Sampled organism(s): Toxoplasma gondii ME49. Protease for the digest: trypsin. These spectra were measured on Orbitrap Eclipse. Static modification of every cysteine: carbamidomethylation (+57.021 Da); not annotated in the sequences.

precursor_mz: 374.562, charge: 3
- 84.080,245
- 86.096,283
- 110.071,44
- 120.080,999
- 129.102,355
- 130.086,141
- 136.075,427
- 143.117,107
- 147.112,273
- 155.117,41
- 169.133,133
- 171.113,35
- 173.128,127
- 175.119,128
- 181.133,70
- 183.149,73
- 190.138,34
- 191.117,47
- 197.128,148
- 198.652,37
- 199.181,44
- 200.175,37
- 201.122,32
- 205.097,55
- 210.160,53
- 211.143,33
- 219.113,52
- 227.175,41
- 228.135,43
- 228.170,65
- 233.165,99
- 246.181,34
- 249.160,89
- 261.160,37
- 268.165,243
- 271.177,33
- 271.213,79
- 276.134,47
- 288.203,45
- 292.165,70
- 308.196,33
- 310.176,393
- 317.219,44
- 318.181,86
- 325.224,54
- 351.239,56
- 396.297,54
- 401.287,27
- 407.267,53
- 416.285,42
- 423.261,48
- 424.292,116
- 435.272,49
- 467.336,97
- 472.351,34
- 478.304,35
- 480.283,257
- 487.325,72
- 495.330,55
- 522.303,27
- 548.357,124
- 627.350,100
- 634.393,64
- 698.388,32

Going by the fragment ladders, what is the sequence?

Precursor neutral mass is 1120.664 Da (m/z 374.562, charge state 3+).

The y ladder begins at 19.018 (water plus a proton) and is read from the C-terminus:
y1 147.112: +128.094 = K
y2 310.176: +163.064 = Y
y3 423.261: +113.085 = L/I
y4 480.283: +57.022 = G
y5 627.350: +147.067 = F
y6 698.388: +71.038 = A
Gap from the last y ion to MH+: 423.28 = a gap of unknown composition

b series (read from the N-terminus; start 1.007, a proton):
b2 228.170: +227.163 = maybe K + V; order not shown
b3 325.224: +97.054 = P
b4 424.292: +99.068 = V
b5 495.330: +71.038 = A

Combined: (227.163 Da)PVAFGLYK. These steps give only the mass of each gap. Any L could be I.

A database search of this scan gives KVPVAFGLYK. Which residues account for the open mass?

Gap 227.163 -> KV (227.163)
Peptide mass: 1120.664 Da (calculated).

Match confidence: 99%
Peak identities: imm. F = 120.080 | imm. Y = 136.075 | y2 = 310.176 | y1-H2O = 129.102 | imm. L/I = 86.096 | y1 = 147.112 | y4 = 480.283 | imm. K-NH3 = 84.080 | internal-PVA = 268.165 | internal-VP = 197.128 | y1-NH3 = 130.086 | internal-VP-CO = 169.133 | b4 = 424.292 | internal-VA-CO = 143.117 | y5 = 627.350 | a5 = 467.336 | internal-VAF = 318.181 | y2-H2O = 292.165 | b2 = 228.170 | b5 = 495.330 | internal-FG = 205.097 | b3 = 325.224 | a4 = 396.297 | b2-H2O = 210.160 | b4-NH3 = 407.267 | internal-AF = 219.113 | y3 = 423.261 | internal-AF-CO = 191.117 | internal-AFG = 276.134 | a2 = 200.175 | b5-NH3 = 478.304 | internal-VA = 171.113 | b3-NH3 = 308.196 | b2-NH3 = 211.143 | y6 = 698.388